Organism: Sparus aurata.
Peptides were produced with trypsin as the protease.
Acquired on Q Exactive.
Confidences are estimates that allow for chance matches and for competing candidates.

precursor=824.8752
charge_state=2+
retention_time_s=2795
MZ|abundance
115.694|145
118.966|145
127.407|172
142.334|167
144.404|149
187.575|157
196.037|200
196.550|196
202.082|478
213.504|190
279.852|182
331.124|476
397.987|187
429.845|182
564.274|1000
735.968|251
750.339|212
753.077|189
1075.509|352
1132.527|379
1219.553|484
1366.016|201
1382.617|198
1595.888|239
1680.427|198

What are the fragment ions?
y4 564.274
y11 1219.553
b2 202.082
b3 331.124
y10 1132.527
y9 1075.509
y6 750.339

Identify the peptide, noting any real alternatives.
NSEVSGPVEADPEYR
Estimated probability: 0.99
Other candidates: none